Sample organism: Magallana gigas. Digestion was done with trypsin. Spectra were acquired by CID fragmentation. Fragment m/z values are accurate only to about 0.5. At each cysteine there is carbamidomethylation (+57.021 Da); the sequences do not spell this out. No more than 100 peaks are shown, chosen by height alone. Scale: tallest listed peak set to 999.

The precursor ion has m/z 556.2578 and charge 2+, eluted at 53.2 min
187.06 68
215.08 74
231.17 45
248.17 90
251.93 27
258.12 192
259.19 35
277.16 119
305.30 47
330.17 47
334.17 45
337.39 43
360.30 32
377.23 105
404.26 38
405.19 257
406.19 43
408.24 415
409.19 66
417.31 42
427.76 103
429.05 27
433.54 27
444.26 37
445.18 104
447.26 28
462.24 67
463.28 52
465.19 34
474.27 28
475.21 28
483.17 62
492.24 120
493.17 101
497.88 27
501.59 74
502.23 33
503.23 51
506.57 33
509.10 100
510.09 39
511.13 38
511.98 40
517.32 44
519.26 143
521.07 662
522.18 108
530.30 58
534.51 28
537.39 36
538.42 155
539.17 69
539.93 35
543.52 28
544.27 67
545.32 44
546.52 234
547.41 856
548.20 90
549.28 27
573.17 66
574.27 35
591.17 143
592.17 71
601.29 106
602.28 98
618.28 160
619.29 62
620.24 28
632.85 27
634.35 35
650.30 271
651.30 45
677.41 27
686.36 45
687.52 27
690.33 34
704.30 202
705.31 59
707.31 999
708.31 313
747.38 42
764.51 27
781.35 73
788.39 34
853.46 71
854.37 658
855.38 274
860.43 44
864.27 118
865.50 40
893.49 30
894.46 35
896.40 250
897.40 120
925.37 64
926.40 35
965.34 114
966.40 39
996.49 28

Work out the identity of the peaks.
248.17	y2
258.12	b3
377.23	a4
405.19	b4
406.19	b4 isotope
408.24	y3
409.19	y3 isotope
427.76	y7^2
444.26	b5-H2O
462.24	b5
492.24	y8^2
503.23	y4-H2O
521.07	y4 or y9^2
547.41	prec-H2O^2
573.17	b6-H2O
591.17	b6
592.17	b6 isotope
650.30	y5
651.30	y5 isotope
686.36	b7-H2O
690.33	y6-NH3
704.30	b7
705.31	b7 isotope
707.31	y6
708.31	y6 isotope
854.37	y7
855.38	y7 isotope
864.27	b8
965.34	b9

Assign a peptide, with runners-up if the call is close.
AGEFGEICTK, very high

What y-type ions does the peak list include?
y2, y3, y5, y6, y7 and y8.

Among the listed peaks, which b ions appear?
b3, b4, b5, b6, b7, b8 and b9.

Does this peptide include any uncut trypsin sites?
None.